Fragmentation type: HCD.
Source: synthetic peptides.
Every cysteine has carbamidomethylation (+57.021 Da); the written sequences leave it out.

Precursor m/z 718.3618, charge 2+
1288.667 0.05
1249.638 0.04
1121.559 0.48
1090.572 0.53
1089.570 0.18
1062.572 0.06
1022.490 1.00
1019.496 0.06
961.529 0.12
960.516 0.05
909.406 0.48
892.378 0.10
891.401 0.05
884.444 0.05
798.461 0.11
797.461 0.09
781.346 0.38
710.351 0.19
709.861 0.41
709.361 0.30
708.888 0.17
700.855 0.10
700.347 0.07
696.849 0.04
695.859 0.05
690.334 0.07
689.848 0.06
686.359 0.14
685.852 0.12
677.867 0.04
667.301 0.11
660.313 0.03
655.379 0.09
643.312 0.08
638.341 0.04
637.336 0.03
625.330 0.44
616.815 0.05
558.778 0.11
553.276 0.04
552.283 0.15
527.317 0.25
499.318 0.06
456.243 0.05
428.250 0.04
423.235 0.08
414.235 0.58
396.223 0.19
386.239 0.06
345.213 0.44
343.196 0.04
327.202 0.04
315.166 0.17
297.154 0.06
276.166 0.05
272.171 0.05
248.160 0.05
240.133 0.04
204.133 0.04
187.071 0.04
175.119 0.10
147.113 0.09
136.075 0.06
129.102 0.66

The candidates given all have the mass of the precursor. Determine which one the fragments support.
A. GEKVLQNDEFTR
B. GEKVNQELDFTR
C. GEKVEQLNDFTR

A fits best. The number of matched b and y ions is 17 for A, 11 for B and 11 for C.

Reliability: 99%
Peak identities: y1+ 175.119; b2+ 187.071; y2+ 276.166; b3-H2O+ 297.154; b3+ 315.166; a4+ 386.239; b4-H2O+ 396.223; b4+ 414.235; y3+ 423.235; b5+ 527.317; y4+ 552.283; y10-NH3++ 616.815; y10++ 625.330; b6+ 655.379; y5+ 667.301; y11++ 689.848; parent-H2O++ 709.361; parent-H2O++ iso1 709.861; y6+ 781.346; b8+ 884.444; y7-H2O+ 891.401; y7-NH3+ 892.378; y7+ 909.406; y8+ 1022.490; y9+ 1121.559